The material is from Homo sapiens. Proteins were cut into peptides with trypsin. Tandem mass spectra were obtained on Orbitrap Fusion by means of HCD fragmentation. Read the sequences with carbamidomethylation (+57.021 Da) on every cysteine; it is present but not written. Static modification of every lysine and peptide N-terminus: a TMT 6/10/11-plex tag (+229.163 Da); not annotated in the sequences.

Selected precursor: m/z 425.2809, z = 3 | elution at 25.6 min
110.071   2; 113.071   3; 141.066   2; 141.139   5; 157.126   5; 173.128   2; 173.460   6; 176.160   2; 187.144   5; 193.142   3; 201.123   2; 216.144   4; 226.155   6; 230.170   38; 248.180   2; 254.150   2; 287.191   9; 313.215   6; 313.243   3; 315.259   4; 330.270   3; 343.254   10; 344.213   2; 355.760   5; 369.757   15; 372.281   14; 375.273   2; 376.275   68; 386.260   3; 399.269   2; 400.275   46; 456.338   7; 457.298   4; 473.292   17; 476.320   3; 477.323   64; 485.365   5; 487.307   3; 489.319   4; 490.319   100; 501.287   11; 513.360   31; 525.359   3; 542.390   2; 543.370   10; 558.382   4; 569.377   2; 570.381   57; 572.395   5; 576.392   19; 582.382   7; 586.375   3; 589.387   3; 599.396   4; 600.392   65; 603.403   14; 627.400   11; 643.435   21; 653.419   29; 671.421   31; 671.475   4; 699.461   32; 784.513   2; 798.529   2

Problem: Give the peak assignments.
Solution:
y1+ +K	376.275
y2+ +N	490.319
y3+ +L	603.403
b1+ +G	287.191
b2+ +I	400.275
b3+ +L	513.360
b4+ +G	570.381
b6+ +TL	784.513
y2-NH3+	473.292
y3-NH3+	586.375
y4-NH3++	344.213
b5-H2O+	653.419
a2+	372.281
a3+	485.365
a4+	542.390
intact tag	230.170

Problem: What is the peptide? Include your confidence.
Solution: GILGTLNK [99%]

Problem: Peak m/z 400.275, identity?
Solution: The peak at m/z 400.275 is assigned to b2+, which represents the first 2 residues (GI), charge 1+.

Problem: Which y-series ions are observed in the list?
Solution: y1, y2 and y3.

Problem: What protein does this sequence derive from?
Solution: Shootin-1 (SHTN1, A0MZ66), residues 451 to 458.